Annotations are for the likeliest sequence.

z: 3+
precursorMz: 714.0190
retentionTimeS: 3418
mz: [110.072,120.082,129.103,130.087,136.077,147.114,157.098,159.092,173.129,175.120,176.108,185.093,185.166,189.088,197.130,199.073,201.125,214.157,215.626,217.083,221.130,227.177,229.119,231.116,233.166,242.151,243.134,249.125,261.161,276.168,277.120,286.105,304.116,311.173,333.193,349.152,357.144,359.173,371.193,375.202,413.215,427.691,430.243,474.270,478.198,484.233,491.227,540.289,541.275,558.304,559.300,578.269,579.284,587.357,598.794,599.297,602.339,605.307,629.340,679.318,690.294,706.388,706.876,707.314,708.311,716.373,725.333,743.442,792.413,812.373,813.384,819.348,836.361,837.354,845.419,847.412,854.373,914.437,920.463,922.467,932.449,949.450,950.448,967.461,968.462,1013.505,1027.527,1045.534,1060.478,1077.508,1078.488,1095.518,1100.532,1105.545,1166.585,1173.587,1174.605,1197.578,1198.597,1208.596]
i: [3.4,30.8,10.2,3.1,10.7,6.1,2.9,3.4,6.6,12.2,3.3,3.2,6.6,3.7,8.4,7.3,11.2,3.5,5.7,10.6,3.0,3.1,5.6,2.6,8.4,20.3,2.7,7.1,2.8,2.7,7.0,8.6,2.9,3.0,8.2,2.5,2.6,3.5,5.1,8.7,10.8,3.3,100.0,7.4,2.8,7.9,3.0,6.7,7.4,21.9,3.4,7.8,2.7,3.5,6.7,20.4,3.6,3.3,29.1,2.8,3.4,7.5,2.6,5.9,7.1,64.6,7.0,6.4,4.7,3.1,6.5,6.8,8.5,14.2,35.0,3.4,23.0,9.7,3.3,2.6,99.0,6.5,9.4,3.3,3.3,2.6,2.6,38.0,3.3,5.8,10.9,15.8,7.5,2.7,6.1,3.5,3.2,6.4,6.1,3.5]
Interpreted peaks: {"430.24": "y4", "932.45": "y9", "716.37": "y7", "1045.53": "y10", "845.42": "y8", "120.08": "Imm-F", "629.34": "y6", "854.37": "b7", "558.30": "y5", "242.15": "internal LQ", "1095.52": "b9", "837.35": "b7-NH3", "175.12": "y1", "201.13": "internal IS", "1078.49": "b9-NH3", "413.22": "y4-NH3", "217.08": "internal SE", "914.44": "y9-H2O", "286.11": "internal SES-H2O", "836.36": "b7-H2O", "333.19": "y3", "541.28": "y5-NH3", "199.07": "internal SE-H2O", "249.13": "b2", "277.12": "internal FE", "725.33": "b6", "540.29": "y5-H2O", "173.13": "internal IS-CO", "949.45": "b8-H2O", "707.31": "b6-H2O", "1077.51": "b9-H2O", "215.63": "y4++", "371.19": "internal ELQ", "189.09": "internal SE-CO", "1208.60": "b10", "214.16": "internal LQ-CO", "359.17": "b3-H2O", "1173.59": "y11", "968.46": "b8 iso1", "967.46": "b8", "491.23": "b4", "221.13": "a2", "304.12": "internal SES", "478.20": "internal NSFE", "276.17": "y2", "243.13": "internal EL", "231.12": "b2-H2O", "1027.53": "y10-H2O", "349.15": "internal NSF"}
Peptide candidates:
#1 FTQNSFELQISESAQPGTR (99%)
PTMs: none
Theoretical neutral mass: 2139.0233 Da
Residues whose order the peaks leave open: F1-T2, Q3-N4, S5-F6

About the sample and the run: This one is from Homo sapiens. The peptides result from digestion with trypsin. Ions fragmented via HCD.